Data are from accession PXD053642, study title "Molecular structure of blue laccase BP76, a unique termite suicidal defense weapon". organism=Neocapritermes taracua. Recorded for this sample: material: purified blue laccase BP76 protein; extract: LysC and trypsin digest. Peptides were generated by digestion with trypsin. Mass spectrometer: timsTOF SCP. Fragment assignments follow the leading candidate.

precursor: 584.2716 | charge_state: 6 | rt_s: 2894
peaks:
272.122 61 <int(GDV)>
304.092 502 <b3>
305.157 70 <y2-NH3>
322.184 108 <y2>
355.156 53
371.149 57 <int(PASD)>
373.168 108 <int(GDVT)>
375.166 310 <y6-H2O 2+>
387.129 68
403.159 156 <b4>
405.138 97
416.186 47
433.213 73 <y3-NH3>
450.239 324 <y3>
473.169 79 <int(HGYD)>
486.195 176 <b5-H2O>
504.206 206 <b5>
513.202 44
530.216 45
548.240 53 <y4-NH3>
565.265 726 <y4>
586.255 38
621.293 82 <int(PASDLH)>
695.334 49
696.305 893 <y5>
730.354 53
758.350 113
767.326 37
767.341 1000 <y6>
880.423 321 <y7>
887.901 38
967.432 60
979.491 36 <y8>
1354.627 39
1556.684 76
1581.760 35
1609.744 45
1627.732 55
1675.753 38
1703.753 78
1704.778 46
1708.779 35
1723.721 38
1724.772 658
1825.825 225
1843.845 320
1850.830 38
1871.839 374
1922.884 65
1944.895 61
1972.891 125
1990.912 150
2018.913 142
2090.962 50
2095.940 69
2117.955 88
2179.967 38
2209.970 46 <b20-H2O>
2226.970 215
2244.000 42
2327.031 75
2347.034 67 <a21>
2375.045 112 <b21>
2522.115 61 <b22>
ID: MGDVTPASDLHHPFHLHGYDFFVIAMDQFR
Estimated probability: 90%
Chemical formula: C161H226N42O43S2
Bond coverage: 11 of 29
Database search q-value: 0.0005
Protein match: Laccase BP76 (A0A0S3AND7)
Protein positions: 532-561
Neutral mass: 3499.586 Da
Residues the ladder does not order: M1-D3, P6-F21, F29-R30